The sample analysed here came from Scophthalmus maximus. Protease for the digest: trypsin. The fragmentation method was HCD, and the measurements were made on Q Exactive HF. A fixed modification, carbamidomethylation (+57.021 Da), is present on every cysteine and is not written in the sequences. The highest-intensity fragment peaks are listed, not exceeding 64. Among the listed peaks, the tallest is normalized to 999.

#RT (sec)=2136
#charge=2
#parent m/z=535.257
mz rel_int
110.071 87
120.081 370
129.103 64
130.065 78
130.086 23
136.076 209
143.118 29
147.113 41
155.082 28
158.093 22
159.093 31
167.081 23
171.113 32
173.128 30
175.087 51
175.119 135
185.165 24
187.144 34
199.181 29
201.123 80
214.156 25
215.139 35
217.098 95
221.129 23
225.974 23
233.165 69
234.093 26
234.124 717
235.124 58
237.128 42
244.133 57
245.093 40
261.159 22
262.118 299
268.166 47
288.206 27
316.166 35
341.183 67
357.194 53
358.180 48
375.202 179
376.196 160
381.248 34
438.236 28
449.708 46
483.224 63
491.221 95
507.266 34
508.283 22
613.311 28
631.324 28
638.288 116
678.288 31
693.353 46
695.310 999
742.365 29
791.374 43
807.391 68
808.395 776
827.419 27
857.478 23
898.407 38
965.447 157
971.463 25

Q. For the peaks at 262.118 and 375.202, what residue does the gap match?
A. Gap of 113.084 observed, consistent with residue mass 113.084 for leucine or isoleucine (L/I).

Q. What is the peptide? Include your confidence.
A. NFLGFDSNR, high

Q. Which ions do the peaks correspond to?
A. immonium F = 120.081; int. LG-CO = 143.118; y1-NH3 = 158.093; int. LG = 171.113; y1 = 175.119; int. FL-CO = 233.165; a2 = 234.124; b2-NH3 = 245.093; int. FL = 261.159; b2 = 262.118; b3-H2O = 357.194; b3-NH3 = 358.180; b3 = 375.202; y3 = 376.196; y4 = 491.221; y5 = 638.288; y6-NH3 = 678.288; y6 = 695.310; y7-NH3 = 791.374; y7 = 808.395

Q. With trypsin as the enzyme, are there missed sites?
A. None were missed.

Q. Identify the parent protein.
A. Dysferlin, limb girdle muscular dystrophy 2B (autosomal recessive) (DYSF, A0A8D3DRZ6), residues 419 to 427; the same sequence is also encoded elsewhere (other genes: 1).

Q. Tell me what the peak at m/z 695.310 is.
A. m/z 695.310 is y6: the last 6 residues (GFDSNR), charge 1+.

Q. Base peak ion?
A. Identity of m/z 695.310: y6 - the last 6 residues (GFDSNR), charge 1+.